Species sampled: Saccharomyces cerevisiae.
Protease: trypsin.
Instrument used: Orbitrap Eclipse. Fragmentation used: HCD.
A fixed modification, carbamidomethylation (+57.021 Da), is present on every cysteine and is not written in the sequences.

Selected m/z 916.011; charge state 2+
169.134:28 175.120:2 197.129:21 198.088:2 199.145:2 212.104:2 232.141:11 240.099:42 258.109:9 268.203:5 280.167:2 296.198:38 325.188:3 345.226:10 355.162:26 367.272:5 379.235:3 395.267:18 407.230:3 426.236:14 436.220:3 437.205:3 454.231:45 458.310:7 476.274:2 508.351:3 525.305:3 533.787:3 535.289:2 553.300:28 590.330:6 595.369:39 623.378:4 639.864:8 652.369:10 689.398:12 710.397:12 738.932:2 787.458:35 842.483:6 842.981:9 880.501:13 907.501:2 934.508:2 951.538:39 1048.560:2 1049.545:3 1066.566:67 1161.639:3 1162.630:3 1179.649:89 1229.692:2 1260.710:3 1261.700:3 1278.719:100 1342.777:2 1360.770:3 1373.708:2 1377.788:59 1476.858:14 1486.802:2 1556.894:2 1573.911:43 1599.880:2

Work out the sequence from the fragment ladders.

Neutral mass 1830.007 Da (precursor m/z 916.011, 2+).

Reading the y ions from the C-terminus, with water plus a proton (19.018) as the start:
y1 175.120: +156.102 = R
y2 232.141: +57.021 = G
y3 345.226: +113.085 = L/I
y4 458.310: +113.084 = L/I
y5 595.369: +137.059 = H
y6 710.397: +115.028 = D
y ion 880.501: +170.104 = a gap consistent with A + V, or G + L/I
y ion 951.538: +71.037 = A
y ion 1066.566: +115.028 = D
y ion 1179.649: +113.083 = L/I
y ion 1278.719: +99.070 = V
y ion 1377.788: +99.069 = V
y ion 1476.858: +99.070 = V
y ion 1573.911: +97.053 = P
From the end of the y ladder to the whole peptide (MH+): 257.10 = a gap consistent with A + W, or E + Q

b ladder from the N-terminus, baseline proton = 1.007:
b2 258.109: +257.102 = a gap consistent with A + W, or C(+57.02) + P, or E + Q
b3 355.162: +97.053 = P
b4 454.231: +99.069 = V
b5 553.300: +99.069 = V
b6 652.369: +99.069 = V
b ion 1373.708: +721.339 = a gap that this step does not resolve
b ion 1486.802: +113.094 = L/I
b ion 1599.880: +113.078 = L/I
Delta mass, final b ion to full peptide (MH+ minus water): 213.12 = a gap consistent with G + R, or N + V

Reading, N- to C-terminus: [257.102 Da]PVVVLDA[170.104 Da]DHLLGR (unresolved stretches are given as masses). Any L could be I.

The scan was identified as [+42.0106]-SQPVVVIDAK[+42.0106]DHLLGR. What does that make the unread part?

- [+42.0106]-SQ: calculated 257.101, observed 257.102
- K[+42.0106]: calculated 170.106, observed 170.104
The whole peptide comes to 1830.000 Da, against 1830.007 measured.

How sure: 99%
Assigned peaks: 169.134 (int. PV-CO); 175.120 (y1); 197.129 (int. PV); 199.145 (int. VV); 232.141 (y2); 240.099 (b2-H2O); 258.109 (b2); 296.198 (int. PVV); 325.188 (int. QPV); 345.226 (y3); 355.162 (b3); 395.267 (int. PVVV); 426.236 (a4); 436.220 (b4-H2O); 437.205 (b4-NH3); 454.231 (b4); 458.310 (y4); 476.274 (y8^2); 508.351 (int. PVVVI); 525.305 (a5); 533.787 (y9^2); 535.289 (b5-H2O); 553.300 (b5); 590.330 (y10^2); 595.369 (y5); 623.378 (int. PVVVID); 639.864 (y11^2); 652.369 (b6); 689.398 (y12^2); 710.397 (y6); 738.932 (y13^2); 787.458 (y14^2); 842.483 (y15-H2O^2); 842.981 (y15-NH3^2); 880.501 (y7); 907.501 (p-NH3^2); 934.508 (y8-NH3); 951.538 (y8); 1048.560 (y9-H2O); 1049.545 (y9-NH3); 1066.566 (y9); 1161.639 (y10-H2O); 1162.630 (y10-NH3); 1179.649 (y10); 1260.710 (y11-H2O); 1261.700 (y11-NH3); 1278.719 (y11); 1360.770 (y12-NH3); 1373.708 (b12); 1377.788 (y12); 1476.858 (y13); 1486.802 (b13); 1556.894 (y14-NH3); 1573.911 (y14); 1599.880 (b14)